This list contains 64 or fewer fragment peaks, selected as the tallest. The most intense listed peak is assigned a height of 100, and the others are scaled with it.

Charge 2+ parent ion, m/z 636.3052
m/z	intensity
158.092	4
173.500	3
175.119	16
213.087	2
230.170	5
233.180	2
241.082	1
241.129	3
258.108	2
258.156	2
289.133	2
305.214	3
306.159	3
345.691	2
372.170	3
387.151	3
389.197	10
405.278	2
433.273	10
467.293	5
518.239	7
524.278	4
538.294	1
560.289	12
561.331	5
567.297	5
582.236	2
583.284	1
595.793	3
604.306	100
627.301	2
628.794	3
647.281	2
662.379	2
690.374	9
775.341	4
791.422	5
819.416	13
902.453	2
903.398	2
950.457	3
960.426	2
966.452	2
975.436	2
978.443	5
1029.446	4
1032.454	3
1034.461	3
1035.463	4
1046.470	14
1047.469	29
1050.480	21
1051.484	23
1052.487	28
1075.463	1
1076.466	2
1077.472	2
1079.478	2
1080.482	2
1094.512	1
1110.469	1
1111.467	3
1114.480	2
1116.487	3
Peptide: (+304.21)-QQEEM(+15.99)MR (0.98)
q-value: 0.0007 | Measured neutral mass: 1270.596 Da | Order taken from the database: none
What each peak is: 158.09 y1-NH3, 175.12 y1, 289.13 y2-NH3, 305.21 whole tag, 306.16 y2, 389.20 y3-CH4SO, 405.28 a1, 433.27 b1, 518.24 y4-CH4SO, 561.33 b2, 582.24 y4, 604.31 prec-CH4SO++, 627.30 prec-H2O++, 647.28 y5-CH4SO, 662.38 a3, 690.37 b3, 775.34 y6-CH4SO, 791.42 a4, 819.42 b4, 902.45 b5-CH4SO, 966.45 b5, 1079.48 b6-H2O, 1080.48 b6-H2O iso1

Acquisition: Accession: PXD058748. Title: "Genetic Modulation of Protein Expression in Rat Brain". Source species: Rattus norvegicus. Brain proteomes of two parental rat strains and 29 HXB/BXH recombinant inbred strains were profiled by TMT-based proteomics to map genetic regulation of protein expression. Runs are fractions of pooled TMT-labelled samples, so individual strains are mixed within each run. The sample: material: whole brain. Protease for the digest: trypsin. Setup: Orbitrap Fusion, HCD.